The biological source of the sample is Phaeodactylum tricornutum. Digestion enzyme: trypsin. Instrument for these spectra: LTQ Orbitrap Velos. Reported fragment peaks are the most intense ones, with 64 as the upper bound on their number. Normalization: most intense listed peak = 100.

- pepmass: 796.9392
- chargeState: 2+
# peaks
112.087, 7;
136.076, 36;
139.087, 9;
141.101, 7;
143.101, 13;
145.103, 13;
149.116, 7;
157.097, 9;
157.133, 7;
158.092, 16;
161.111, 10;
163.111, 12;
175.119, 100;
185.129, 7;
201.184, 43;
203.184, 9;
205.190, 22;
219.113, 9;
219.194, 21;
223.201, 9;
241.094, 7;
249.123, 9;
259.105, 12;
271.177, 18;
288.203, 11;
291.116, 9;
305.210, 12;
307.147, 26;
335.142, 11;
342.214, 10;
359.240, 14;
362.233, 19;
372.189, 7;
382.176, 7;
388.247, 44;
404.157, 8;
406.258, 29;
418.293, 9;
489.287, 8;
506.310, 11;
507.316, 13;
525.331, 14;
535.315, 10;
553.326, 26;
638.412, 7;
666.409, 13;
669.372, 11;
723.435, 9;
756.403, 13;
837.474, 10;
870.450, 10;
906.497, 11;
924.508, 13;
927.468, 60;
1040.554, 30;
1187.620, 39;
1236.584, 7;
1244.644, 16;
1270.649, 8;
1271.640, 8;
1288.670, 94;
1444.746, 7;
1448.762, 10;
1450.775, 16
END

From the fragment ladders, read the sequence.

With m/z 796.9392 and charge 2+, the precursor has a neutral mass of 1591.864 Da.

y ions read from the C-terminal end; the starting point is water plus a proton (19.018):
y1 175.119: +156.101 = R
y2 288.203: +113.084 = L/I
y3 359.240: +71.037 = A
y4 506.310: +147.070 = F
y5 669.372: +163.062 = Y
y6 756.403: +87.031 = S
y7 870.450: +114.047 = N
y8 927.468: +57.018 = G
y9 1040.554: +113.086 = L/I
y10 1187.620: +147.066 = F
From: last y ion; to: whole peptide (MH+); difference: 405.25 = T with the terminal +304.21

b series, read from the N-terminus, beginning at a proton (1.007):
b1 406.258: +405.251 = T with the terminal +304.21
b2 553.326: +147.068 = F
b3 666.409: +113.083 = L/I
b4 723.435: +57.026 = G
b5 837.474: +114.039 = N
b6 924.508: +87.034 = S

(+304.21)-TFIGNSYFALR matches; calculated mass 1591.867 Da. The masses do not tell L from I, so that choice is not read from the ladders.

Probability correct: 99%
Marked peaks: 112.087 imm R-NH3, 136.076 imm Y, 157.133 internal-AL-CO, 158.092 y1-NH3+, 175.119 y1+, 185.129 internal-AL, 219.113 internal-FA, 241.094 internal-GNS-H2O, 259.105 internal-GNS, 271.177 y2-NH3+, 288.203 y2+, 305.210 cleaved tag, 342.214 y3-NH3+, 359.240 y3+, 372.189 internal-IGNS, 382.176 internal-YFA, 406.258 b1+, 489.287 y4-NH3+, 506.310 y4+, 525.331 a2+, 535.315 b2-H2O+, 553.326 b2+, 638.412 a3+, 666.409 b3+, 669.372 y5+, 723.435 b4+, 756.403 y6+, 837.474 b5+, 870.450 y7+, 906.497 b6-H2O+, 924.508 b6+, 927.468 y8+, 1040.554 y9+, 1187.620 y10+